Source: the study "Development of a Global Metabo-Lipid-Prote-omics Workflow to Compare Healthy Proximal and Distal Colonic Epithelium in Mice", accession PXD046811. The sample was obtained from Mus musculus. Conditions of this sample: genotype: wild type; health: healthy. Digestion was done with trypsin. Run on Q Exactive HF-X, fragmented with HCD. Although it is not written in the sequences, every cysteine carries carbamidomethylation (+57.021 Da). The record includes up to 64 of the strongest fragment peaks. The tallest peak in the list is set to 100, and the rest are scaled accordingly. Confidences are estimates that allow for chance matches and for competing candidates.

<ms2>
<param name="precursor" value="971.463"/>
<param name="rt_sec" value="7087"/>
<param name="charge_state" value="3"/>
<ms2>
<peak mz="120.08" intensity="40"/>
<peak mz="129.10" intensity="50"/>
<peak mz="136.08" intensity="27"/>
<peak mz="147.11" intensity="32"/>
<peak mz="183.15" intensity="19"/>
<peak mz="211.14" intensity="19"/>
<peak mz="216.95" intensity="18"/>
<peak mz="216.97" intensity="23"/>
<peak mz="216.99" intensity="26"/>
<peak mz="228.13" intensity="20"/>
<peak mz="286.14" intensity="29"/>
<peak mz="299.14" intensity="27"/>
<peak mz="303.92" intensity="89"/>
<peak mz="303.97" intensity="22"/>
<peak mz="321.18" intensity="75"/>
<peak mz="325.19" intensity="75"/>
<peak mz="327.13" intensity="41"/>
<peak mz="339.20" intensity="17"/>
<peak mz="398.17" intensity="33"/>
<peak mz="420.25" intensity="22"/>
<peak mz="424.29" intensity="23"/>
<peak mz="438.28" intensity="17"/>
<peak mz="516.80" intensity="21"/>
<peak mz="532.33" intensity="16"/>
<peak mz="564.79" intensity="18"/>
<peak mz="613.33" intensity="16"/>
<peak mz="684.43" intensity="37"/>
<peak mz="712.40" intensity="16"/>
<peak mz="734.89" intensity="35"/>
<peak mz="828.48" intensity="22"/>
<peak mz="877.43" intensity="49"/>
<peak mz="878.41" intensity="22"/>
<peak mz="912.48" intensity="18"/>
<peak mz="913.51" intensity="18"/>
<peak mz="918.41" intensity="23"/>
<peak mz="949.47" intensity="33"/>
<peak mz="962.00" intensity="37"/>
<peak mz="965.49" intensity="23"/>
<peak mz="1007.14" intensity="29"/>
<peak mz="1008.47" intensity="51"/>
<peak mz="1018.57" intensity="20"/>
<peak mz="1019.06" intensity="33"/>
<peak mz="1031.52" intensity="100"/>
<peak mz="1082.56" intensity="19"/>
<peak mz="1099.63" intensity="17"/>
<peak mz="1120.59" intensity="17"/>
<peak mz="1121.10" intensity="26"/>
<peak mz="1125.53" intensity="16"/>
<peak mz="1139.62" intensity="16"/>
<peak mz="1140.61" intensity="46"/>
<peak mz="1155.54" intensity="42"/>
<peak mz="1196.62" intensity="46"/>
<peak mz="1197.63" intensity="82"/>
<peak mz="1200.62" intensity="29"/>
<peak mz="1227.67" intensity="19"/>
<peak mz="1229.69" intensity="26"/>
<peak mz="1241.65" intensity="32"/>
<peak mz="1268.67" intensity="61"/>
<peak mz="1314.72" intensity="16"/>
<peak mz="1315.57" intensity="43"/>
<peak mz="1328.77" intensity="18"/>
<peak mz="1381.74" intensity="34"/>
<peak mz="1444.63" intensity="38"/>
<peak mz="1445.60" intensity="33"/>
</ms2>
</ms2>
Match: KLMSANASDLPLNIECFMNDLDVSSK - 90%
Molecular formula: C123H202N32O43S3; Bonds covered: 11 of 25; Species: Mus musculus; Neutral mass: 2911.367 Da
Peaks accounted for:
ion	m/z
b10	1031.52
internal PLN	325.19
y3	321.18
y9	1008.47
y1-H2O	129.10
y8	877.43
y11	1315.57
y10	1155.54
imm F	120.08
y12	1444.63
b14++	734.89
y1	147.11
b12	1241.65
y4	420.25
b11++	564.79
y20-H2O++	1125.53